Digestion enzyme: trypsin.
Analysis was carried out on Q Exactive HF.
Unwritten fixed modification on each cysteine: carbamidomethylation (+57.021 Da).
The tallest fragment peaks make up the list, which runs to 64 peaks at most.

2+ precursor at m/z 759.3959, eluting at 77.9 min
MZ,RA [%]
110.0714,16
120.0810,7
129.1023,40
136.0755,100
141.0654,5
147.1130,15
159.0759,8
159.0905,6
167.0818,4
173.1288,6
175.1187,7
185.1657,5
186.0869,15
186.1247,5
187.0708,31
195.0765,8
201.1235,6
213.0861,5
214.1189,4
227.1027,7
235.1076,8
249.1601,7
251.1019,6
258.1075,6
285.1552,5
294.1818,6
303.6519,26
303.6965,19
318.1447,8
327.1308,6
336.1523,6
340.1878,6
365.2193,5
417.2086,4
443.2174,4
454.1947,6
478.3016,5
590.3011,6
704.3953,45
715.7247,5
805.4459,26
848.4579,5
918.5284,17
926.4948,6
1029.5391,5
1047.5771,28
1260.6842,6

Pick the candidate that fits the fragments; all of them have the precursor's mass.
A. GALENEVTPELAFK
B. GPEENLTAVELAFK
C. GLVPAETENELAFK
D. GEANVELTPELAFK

GEANVELTPELAFK, option D. Matched b and y fragment ions: 6 for A, 4 for B, 4 for C and 11 for D.

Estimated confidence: very strong
Ions assigned:
147.11: y1+
294.18: y2+
365.22: y3+
478.30: y4+
704.40: y6+
805.45: y7+
918.53: y8+
1047.58: y9+
1260.68: y11+
187.07: b2+
258.11: b3+
129.10: y1-H2O+
454.19: b5-NH3+
159.08: a2+
285.16: internal-ANV
340.19: internal-PEL
120.08: imm F